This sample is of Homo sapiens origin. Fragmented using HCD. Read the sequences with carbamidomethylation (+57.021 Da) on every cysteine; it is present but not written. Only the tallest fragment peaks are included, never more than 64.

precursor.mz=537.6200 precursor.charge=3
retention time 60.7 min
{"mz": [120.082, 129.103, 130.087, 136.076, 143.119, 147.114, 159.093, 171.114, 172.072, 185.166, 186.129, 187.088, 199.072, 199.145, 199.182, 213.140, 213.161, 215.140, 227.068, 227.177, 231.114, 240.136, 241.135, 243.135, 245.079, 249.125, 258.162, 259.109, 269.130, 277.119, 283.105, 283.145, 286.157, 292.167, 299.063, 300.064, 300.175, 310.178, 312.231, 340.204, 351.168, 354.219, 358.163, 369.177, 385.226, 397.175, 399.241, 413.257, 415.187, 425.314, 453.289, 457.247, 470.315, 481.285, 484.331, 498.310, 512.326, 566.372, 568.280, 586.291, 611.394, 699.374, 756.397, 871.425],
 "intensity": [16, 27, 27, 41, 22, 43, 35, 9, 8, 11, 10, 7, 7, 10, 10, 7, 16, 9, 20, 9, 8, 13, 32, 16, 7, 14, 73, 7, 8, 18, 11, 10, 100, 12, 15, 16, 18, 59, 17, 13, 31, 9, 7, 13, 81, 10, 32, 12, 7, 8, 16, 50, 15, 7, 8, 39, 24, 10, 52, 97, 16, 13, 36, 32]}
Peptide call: WVVLLEDGIEFYK
Confidence: very likely
Mods: none; Elemental formula: C79H115N15O21; Calculated mass: 1609.8392 Da; Mass error: -0.6 ppm; Explained intensity: 75%; Observed mass: 1609.838 Da
What each peak is:
147.114 y1+
310.178 y2+
457.247 y3+
586.291 y4+
699.374 y5+
756.397 y6+
871.425 y7+
286.157 b2+
385.226 b3+
498.310 b4+
611.394 b5+
129.103 y1-H2O+
130.087 y1-NH3+
292.167 y2-H2O+
568.280 y4-H2O+
258.162 a2+
470.315 a4+
143.119 int GI-CO
171.114 int GI
185.166 int VL-CO
199.145 int VV
199.182 int LL-CO
213.161 int VL
215.140 int LE-CO
227.068 int ED-H2O
227.177 int LL
243.135 int LE
245.079 int ED
249.125 int EF-CO
259.109 int EF-H2O
277.119 int EF
312.231 int VVL
358.163 int LED
415.187 int LEDG
425.314 int VVLL
120.082 imm(F)
136.076 imm(Y)
159.093 imm(W)